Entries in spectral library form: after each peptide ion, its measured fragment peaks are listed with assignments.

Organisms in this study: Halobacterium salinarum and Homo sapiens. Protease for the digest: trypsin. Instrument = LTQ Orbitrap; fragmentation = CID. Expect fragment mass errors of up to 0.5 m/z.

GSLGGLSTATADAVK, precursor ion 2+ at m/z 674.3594
```text
mz 288.27 abund 5
mz 317.14 abund 4 y3
mz 354.05 abund 4 b5-H2O
mz 392.95 abund 5
mz 410.10 abund 3
mz 422.03 abund 5
mz 432.17 abund 15 y4
mz 439.13 abund 6
mz 449.15 abund 5
mz 450.02 abund 10
mz 457.16 abund 4 a6
mz 467.17 abund 47 b6-H2O
mz 485.10 abund 18 b6
mz 503.20 abund 11 y5
mz 511.01 abund 5
mz 525.06 abund 3
mz 535.87 abund 5
mz 544.18 abund 3 a7
mz 554.30 abund 14 b7-H2O
mz 557.13 abund 4
mz 572.14 abund 15 b7
mz 574.21 abund 4
mz 582.76 abund 8
mz 583.33 abund 4
mz 587.07 abund 6 y6-NH3
mz 593.27 abund 3
mz 602.28 abund 21 y13++
mz 604.25 abund 31 y6
mz 617.44 abund 5
mz 619.90 abund 3
mz 637.16 abund 17
mz 638.42 abund 5
mz 647.35 abund 10
mz 655.06 abund 12 b8-H2O
mz 655.78 abund 3
mz 656.36 abund 71
mz 657.34 abund 11
mz 658.25 abund 3
mz 664.07 abund 6
mz 665.20 abund 37 prec-H2O++
mz 666.38 abund 3
mz 708.20 abund 7
mz 726.18 abund 14 b9-H2O
mz 744.19 abund 10 b9
mz 761.22 abund 7
mz 776.31 abund 35 y8
mz 809.21 abund 4
mz 810.32 abund 3
mz 827.30 abund 15 b10-H2O
mz 845.35 abund 12 b10
mz 856.28 abund 4
mz 863.29 abund 100 y9
mz 880.37 abund 3
mz 898.32 abund 9 b11-H2O
mz 916.22 abund 10 b11
mz 971.26 abund 5
mz 976.35 abund 12 y10
mz 1031.22 abund 6 b12
mz 1033.40 abund 22 y11
mz 1090.36 abund 21 y12
mz 1102.26 abund 4 b13
mz 1145.28 abund 4
mz 1183.28 abund 15
mz 1201.29 abund 18 b14
```
Probability: 0.99

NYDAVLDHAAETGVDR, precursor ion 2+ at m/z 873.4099
```text
mz 277.98 abund 9 b2
mz 375.06 abund 8 b3-H2O
mz 393.03 abund 9 b3
mz 446.23 abund 10 y4
mz 446.98 abund 12 b4-NH3
mz 464.02 abund 17 b4
mz 546.06 abund 12 b5-NH3
mz 547.22 abund 48 y5
mz 548.23 abund 8 y5 isotope
mz 563.07 abund 17 b5
mz 564.17 abund 7 b5 isotope
mz 614.13 abund 12
mz 641.97 abund 9 y12++ or b12-H2O++
mz 659.16 abund 7
mz 668.24 abund 10 y13-H2O++
mz 676.28 abund 26 y6 or b6
mz 677.34 abund 74 y13++
mz 678.03 abund 28
mz 718.35 abund 15
mz 734.86 abund 20 y14++
mz 735.37 abund 20
mz 735.96 abund 7
mz 747.31 abund 48 y7
mz 748.30 abund 17 y7 isotope
mz 791.20 abund 10 b7
mz 805.04 abund 9
mz 814.12 abund 26
mz 814.81 abund 7
mz 816.31 abund 7 y15++
mz 817.01 abund 7
mz 818.34 abund 42 y8
mz 819.27 abund 16 y8 isotope
mz 855.39 abund 24
mz 855.91 abund 20
mz 856.52 abund 30
mz 863.87 abund 6
mz 864.74 abund 100 prec-H2O++
mz 865.50 abund 33
mz 928.34 abund 18 b8
mz 929.31 abund 8 b8 isotope
mz 955.40 abund 70 y9
mz 956.34 abund 43 y9 isotope
mz 999.34 abund 27 b9
mz 1000.34 abund 11 b9 isotope
mz 1029.23 abund 10
mz 1053.35 abund 7
mz 1062.43 abund 7
mz 1070.39 abund 84 y10
mz 1071.41 abund 51 y10 isotope
mz 1072.34 abund 8
mz 1131.25 abund 7
mz 1182.39 abund 9 b11-NH3
mz 1183.44 abund 95 y11
mz 1184.46 abund 51 y11 isotope
mz 1185.47 abund 9
mz 1199.36 abund 27 b11
mz 1200.29 abund 17 b11 isotope
mz 1258.63 abund 8
mz 1282.50 abund 22 y12 or b12-H2O
mz 1283.49 abund 13
mz 1353.51 abund 9 y13
mz 1554.40 abund 7
mz 1571.44 abund 17
mz 1572.45 abund 19
```
Probability: 0.99